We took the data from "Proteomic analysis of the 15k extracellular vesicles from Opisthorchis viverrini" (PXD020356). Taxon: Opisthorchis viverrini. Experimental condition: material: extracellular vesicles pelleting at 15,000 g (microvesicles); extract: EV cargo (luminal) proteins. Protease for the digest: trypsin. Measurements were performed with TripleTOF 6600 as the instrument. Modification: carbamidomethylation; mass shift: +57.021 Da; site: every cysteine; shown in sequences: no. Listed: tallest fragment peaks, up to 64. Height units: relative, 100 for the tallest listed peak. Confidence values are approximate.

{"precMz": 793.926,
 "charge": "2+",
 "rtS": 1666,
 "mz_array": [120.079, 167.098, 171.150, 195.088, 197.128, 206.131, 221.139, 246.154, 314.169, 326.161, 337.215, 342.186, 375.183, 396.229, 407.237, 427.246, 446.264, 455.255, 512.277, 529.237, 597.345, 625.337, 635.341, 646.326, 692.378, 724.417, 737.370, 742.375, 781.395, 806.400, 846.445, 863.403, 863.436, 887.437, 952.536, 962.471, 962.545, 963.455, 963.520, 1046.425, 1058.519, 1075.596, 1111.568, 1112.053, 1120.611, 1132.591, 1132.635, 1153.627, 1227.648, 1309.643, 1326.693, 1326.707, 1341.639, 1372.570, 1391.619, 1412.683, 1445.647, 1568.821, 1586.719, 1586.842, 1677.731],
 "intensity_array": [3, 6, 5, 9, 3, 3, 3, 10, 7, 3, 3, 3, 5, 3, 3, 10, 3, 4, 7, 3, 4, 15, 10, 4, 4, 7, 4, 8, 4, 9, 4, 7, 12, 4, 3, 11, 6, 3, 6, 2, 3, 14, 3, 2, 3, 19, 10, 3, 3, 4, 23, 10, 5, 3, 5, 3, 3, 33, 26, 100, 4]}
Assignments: 120.079 -> immonium F, 246.154 -> y2, 314.169 -> internal IEA, 407.237 -> internal HGLV, 597.345 -> a6, 625.337 -> b6, 635.341 -> y5, 692.378 -> y6, 724.417 -> b7, 737.370 -> y14(2+), 806.400 -> y7, 863.436 -> y8, 1075.596 -> y10, 1132.591 -> y11, 1309.643 -> y13-17, 1326.693 -> y13
Hits:
1. LFGHGLVGNGFIEAR (confident, 99%)
PTMs: none; Elemental formula: C73H111N21O19; Calculated monoisotopic mass: 1585.8365 Da; Observed mass: 1585.837 Da